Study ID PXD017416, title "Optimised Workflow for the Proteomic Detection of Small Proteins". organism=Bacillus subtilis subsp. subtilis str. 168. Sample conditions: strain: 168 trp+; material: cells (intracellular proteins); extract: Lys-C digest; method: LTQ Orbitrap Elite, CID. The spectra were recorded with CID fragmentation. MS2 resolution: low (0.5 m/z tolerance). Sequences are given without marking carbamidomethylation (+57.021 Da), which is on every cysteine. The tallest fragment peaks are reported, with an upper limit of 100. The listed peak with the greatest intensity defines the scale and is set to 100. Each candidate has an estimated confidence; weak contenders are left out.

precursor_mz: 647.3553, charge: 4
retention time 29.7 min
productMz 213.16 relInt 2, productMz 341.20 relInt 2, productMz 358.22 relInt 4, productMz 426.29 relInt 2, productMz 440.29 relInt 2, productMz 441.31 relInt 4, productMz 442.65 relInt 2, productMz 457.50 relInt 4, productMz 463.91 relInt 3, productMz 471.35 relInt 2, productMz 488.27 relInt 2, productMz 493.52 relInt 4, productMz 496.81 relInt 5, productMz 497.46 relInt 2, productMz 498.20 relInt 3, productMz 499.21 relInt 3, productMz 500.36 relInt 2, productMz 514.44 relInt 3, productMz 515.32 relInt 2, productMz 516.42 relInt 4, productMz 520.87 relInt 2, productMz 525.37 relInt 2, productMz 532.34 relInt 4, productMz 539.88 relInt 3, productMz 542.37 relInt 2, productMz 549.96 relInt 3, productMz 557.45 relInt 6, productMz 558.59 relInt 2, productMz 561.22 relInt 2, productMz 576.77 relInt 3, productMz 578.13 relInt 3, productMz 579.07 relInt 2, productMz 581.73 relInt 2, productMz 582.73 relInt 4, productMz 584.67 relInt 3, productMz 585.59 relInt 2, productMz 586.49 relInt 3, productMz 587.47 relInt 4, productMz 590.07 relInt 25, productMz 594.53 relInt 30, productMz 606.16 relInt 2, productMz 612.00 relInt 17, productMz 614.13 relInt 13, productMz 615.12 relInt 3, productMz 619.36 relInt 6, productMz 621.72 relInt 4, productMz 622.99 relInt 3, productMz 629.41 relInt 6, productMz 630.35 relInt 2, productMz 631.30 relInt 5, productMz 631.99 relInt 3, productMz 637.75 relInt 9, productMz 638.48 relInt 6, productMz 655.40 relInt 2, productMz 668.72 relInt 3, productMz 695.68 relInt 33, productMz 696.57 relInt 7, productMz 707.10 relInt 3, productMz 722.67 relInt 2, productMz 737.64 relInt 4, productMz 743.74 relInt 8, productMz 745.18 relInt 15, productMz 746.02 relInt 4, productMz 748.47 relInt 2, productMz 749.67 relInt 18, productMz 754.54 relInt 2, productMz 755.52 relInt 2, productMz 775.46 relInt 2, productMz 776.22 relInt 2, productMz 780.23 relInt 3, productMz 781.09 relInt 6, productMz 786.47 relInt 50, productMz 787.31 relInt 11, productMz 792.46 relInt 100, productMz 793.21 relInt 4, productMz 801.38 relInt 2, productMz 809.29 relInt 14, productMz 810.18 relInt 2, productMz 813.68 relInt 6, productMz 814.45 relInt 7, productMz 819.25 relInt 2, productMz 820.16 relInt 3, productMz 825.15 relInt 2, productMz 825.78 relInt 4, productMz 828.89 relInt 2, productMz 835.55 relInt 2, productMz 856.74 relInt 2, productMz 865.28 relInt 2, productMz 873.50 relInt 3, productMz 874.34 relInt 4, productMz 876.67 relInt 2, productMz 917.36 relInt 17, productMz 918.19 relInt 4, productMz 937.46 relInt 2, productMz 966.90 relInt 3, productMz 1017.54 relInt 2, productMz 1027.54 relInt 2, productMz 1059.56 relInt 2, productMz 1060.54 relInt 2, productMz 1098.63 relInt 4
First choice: LVQENAVSEGAVYIQTTRGVAPRK
Certainty: high
Modified residues: none
Cleavages seen: 10 of 23
Taxon: Bacillus subtilis
Measured neutral mass: 2585.392 Da
Order taken from the database: L1-V2, E4-A6, S8-E9, I14-V20, A21-K24
Fragment ions:
- 213.16: b2
- 471.35: y4
- 612.00: y17+++
- 614.13: y11++
- 655.40: b6
- 695.68: y12++
- 743.74: y21-H2O+++ or y21-NH3+++
- 745.18: y13++
- 749.67: y21+++
- 754.54: b7
- 786.47: y22-H2O+++ or y22-NH3+++
- 792.46: y22+++ or b15-H2O++
- 809.29: y15++
- 917.36: y17++
- 1027.54: b10
- 1098.63: b11